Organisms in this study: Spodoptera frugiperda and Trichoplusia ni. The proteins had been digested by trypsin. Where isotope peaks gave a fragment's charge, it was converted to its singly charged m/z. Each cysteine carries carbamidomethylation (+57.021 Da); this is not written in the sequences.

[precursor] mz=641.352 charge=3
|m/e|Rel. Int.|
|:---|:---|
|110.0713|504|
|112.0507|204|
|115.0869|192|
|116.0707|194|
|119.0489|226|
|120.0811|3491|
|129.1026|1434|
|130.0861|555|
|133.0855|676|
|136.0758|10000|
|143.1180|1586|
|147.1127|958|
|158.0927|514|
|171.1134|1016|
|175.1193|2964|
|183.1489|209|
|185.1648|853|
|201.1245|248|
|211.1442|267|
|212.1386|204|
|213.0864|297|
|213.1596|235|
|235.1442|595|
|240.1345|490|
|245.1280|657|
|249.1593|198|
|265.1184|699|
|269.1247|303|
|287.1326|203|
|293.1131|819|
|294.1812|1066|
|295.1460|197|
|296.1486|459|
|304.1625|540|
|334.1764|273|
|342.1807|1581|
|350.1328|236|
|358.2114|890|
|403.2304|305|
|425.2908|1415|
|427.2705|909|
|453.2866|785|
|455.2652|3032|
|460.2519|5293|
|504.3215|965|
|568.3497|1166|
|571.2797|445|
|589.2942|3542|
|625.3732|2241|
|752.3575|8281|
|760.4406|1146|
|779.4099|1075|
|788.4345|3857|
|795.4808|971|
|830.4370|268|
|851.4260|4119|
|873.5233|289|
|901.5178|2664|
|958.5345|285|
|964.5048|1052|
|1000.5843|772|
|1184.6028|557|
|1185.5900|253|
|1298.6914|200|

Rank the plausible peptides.
VAPPFILGYLVYEGVER - 0.99

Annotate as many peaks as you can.
y1 = 175.1193 | y2 = 304.1625 | y3 = 403.2304 | y4 = 460.2519 | y5 = 589.2942 | y5++ = 295.1460 | y6 = 752.3575 | y7 = 851.4260 | y8 = 964.5048 | y10 = 1184.6028 | y13++ = 779.4099 | b2 = 171.1134 | b6 = 625.3732 | b8 = 795.4808 | b9 = 958.5345 | y1-NH3 = 158.0927 | y2-NH3 = 287.1326 | y5-H2O = 571.2797 | a2 = 143.1180 | internal LV-CO = 185.1648 | internal LV = 213.1596 | internal PF = 245.1280 | internal YE-CO = 265.1184 | internal YE = 293.1131 | internal LGY = 334.1764 | internal PPF = 342.1807 | internal YEG = 350.1328 | internal PFI = 358.2114 | internal PPFI = 455.2652 | internal PPFIL = 568.3497 | imm(F) = 120.0811 | imm(Y) = 136.0758